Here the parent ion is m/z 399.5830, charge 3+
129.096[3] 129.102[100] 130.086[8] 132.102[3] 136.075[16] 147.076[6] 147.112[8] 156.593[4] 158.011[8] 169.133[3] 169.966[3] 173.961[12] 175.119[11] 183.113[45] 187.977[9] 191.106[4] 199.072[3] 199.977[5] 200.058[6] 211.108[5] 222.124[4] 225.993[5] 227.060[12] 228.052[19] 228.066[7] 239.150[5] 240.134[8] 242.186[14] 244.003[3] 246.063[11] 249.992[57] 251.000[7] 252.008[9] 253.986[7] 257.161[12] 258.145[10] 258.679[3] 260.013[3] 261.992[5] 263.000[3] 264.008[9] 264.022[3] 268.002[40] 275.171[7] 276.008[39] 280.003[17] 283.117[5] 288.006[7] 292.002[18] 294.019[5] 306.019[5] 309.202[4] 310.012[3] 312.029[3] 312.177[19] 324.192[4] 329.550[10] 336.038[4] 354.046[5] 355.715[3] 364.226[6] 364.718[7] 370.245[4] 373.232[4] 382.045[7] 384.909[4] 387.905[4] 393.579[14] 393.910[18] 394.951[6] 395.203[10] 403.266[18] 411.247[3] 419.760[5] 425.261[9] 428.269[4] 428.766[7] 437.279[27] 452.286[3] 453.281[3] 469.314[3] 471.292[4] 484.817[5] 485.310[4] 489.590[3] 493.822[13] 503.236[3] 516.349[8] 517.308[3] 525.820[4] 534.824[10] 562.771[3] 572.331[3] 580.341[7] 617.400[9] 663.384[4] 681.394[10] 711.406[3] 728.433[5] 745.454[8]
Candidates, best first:
#1 [Gln->pyro-Glu]-QVLKQTLKQK (confident)
PTMs: cyclisation to pyroglutamate on the N-terminus | Molecular formula: C54H97N15O15 | Monoisotopic mass: 1195.7289 Da | Mass error: -1.4 ppm | Explained intensity: 44% | Bond coverage: 8 of 9 | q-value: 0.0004 | Protein's organism: Homo sapiens | Observed mass: 1195.727 Da | Residues the ladder does not order: Q1-V2
Assigned peaks: 129.102 = y1-H2O, 130.086 = y1-NH3, 147.112 = y1, 183.113 = a2, 211.108 = b2, 257.161 = y2-H2O, 258.145 = y2-NH3, 258.679 = y4++, 275.171 = y2, 309.202 = y5++, 324.192 = b3, 329.550 = y8+++, 364.226 = y6-H2O++, 364.718 = y6-NH3++, 370.245 = int. LKQ, 373.232 = y6++, 393.579 = precursor-H2O+++, 393.910 = precursor-NH3+++, 403.266 = y3, 428.269 = y7-H2O++, 428.766 = y7-NH3++, 437.279 = y7++, 452.286 = b4, 453.281 = b8-NH3++, 469.314 = int. VLKQ, 471.292 = int. LKQT, 484.817 = y8-H2O++, 485.310 = y8-NH3++, 493.822 = y8++, 516.349 = y4, 517.308 = b9-NH3++, 525.820 = b9++, 580.341 = b5, 617.400 = y5, 663.384 = b6-H2O, 681.394 = b6, 728.433 = y6-NH3, 745.454 = y6

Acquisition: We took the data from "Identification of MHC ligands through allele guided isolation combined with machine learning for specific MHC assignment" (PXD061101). The biological source of the sample is Homo sapiens. Recorded for this sample: strain: LP-1; material: cell line MHC class I immunopeptides; extract: sequential acetonitrile elution (mix). Was there a digestion step? No, the peptides were measured without protease treatment. Acquisition: HCD on Q Exactive.